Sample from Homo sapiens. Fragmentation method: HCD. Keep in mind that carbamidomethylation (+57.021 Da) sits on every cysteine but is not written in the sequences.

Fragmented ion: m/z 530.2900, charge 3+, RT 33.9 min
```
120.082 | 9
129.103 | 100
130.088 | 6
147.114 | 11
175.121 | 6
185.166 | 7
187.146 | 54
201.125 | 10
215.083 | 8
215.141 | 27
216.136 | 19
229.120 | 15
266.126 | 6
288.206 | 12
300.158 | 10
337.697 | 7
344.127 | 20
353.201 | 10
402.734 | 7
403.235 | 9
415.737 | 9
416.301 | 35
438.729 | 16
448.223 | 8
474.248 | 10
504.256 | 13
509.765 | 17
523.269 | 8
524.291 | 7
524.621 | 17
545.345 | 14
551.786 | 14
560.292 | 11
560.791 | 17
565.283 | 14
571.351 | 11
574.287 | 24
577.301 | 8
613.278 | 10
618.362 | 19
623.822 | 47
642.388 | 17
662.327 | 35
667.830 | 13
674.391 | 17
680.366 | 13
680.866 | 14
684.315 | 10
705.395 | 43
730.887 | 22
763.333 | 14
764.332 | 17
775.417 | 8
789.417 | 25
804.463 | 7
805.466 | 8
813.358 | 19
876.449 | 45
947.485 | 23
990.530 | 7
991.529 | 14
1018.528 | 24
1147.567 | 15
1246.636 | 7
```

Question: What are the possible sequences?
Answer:
#1 KTIVEAASDEERLK, probability 0.90

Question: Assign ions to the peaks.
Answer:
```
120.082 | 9 [none]
129.103 | 100 [y1-H2O]
130.088 | 6 [y1-NH3]
147.114 | 11 [y1]
175.121 | 6 [none]
185.166 | 7 [none]
187.146 | 54 [TI-CO internal]
201.125 | 10 [VE-CO internal]
215.083 | 8 [none]
215.141 | 27 [TI internal]
216.136 | 19 [none]
229.120 | 15 [VE internal]
266.126 | 6 [none]
288.206 | 12 [none]
300.158 | 10 [VEA internal]
337.697 | 7 [y5²⁺]
344.127 | 20 [none]
353.201 | 10 [none]
402.734 | 7 [none]
403.235 | 9 [none]
415.737 | 9 [none]
416.301 | 35 [y3]
438.729 | 16 [y7²⁺]
448.223 | 8 [none]
474.248 | 10 [y8²⁺]
504.256 | 13 [none]
509.765 | 17 [y9²⁺]
523.269 | 8 [none]
524.291 | 7 [p-H2O³⁺]
524.621 | 17 [p-NH3³⁺]
545.345 | 14 [y4]
551.786 | 14 [none]
560.292 | 11 [none]
560.791 | 17 [none]
565.283 | 14 [y10-H2O²⁺]
571.351 | 11 [b5]
574.287 | 24 [y10²⁺]
577.301 | 8 [none]
613.278 | 10 [none]
618.362 | 19 [none]
623.822 | 47 [y11²⁺]
642.388 | 17 [b6]
662.327 | 35 [none]
667.830 | 13 [none]
674.391 | 17 [y5]
680.366 | 13 [y12²⁺]
680.866 | 14 [y12²⁺ 13C]
684.315 | 10 [none]
705.395 | 43 [none]
730.887 | 22 [y13²⁺]
763.333 | 14 [none]
764.332 | 17 [none]
775.417 | 8 [none]
789.417 | 25 [y6]
804.463 | 7 [none]
805.466 | 8 [none]
813.358 | 19 [none]
876.449 | 45 [y7]
947.485 | 23 [y8]
990.530 | 7 [none]
991.529 | 14 [none]
1018.528 | 24 [y9]
1147.567 | 15 [y10]
1246.636 | 7 [y11]
```

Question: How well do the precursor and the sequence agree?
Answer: Using the theoretical m/z of 530.2895, one obtains an error of +0.9 ppm.